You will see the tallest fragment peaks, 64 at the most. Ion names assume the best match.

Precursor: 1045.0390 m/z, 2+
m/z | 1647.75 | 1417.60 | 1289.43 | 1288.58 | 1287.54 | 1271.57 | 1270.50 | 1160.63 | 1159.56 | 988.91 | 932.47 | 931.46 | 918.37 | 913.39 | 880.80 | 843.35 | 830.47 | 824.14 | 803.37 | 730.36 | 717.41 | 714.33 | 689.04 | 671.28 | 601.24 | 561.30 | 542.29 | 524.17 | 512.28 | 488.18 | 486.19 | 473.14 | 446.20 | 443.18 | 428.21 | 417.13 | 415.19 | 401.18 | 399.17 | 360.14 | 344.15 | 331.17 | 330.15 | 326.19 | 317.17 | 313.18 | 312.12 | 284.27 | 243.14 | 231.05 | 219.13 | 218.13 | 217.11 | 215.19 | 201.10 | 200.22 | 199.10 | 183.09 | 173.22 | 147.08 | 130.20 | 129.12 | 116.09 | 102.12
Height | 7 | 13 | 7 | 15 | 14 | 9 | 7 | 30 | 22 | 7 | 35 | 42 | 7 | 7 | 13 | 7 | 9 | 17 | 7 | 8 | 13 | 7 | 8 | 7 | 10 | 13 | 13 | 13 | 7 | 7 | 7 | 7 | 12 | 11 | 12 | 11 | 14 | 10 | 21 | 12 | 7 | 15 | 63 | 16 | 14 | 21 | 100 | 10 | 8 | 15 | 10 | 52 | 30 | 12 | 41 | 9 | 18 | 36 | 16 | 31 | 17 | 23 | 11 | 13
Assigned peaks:
- y1, 147.08
- y2, 218.13
- y3, 317.17
- y4, 446.20
- y5, 561.30
- y6, 717.41
- y7, 830.47
- y8, 931.46
- y10, 1159.56
- y11, 1287.54
- y14(2+), 824.14
- y17(2+), 988.91
- b2, 201.10
- b3, 330.15
- b4, 443.18
- y1-H2O, 129.12
- y4-H2O, 428.21
- y11-NH3, 1270.50
- b2-H2O, 183.09
- b3-H2O, 312.12
- b5-H2O, 512.28
- b8-NH3, 913.39
- a2, 173.22
- a4, 415.19
Peptide call: ISELSE[Methyl]EQIDTLRDEVAK
Chance of being right: 0.45
Could also be: ISELSEE[Methyl]QIDTLRDEVAK (0.45)
The site of the modification is ambiguous.

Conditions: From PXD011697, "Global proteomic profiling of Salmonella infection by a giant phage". The origin of the sample is Salmonella phage SPN3US. Sample details: material: cells; medium: M9CA medium with glucose. Proteolysis was carried out with trypsin. The spectra were recorded on Orbitrap Fusion Lumos. Low-resolution MS/MS; allow 0.5 m/z on fragment masses.